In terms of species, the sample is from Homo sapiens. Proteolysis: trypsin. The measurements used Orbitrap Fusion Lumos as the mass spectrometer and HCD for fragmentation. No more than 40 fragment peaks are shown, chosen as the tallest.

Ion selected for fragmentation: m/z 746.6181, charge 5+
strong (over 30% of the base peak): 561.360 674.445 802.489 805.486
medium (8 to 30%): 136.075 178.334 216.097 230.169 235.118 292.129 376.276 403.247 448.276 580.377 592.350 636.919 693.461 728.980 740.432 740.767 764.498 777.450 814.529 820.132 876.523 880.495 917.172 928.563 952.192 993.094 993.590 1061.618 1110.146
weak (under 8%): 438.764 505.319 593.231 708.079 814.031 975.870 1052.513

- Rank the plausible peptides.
  [+229.1629]-AFLLMASQYQQPHENDVAALLK[+229.1629]PISEK[+229.1629]
Assignment confidence: confident

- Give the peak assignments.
  136.075 (imm Y) | 216.097 (int(SQ)) | 230.169 (cleaved tag) | 235.118 (int(PH)) | 292.129 (int(QY)) | 376.276 (y1) | 448.276 (b2) | 505.319 (y2) | 561.360 (b3) | 580.377 (y6++) | 592.350 (y3) | 593.231 (int(PHEND)) | 636.919 (y7++) | 674.445 (b4) | 693.461 (y8++) | 708.079 (y15+++) | 728.980 (y9++) | 740.432 (y16+++) | 740.767 (y16+++ isotope) | 764.498 (y10++) | 802.489 (y5) | 805.486 (b5) | 814.031 (y11++) | 814.529 (y11++ isotope) | 876.523 (b6) | 928.563 (y13++) | 993.094 (y14++) | 993.590 (y14++ isotope) | 1061.618 (y15++) | 1110.146 (y16++)

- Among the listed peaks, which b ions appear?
  b2, b3, b4, b5 and b6.

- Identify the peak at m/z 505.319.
  m/z 505.319 represents y2, namely the last 2 residues (EK), charge 1+.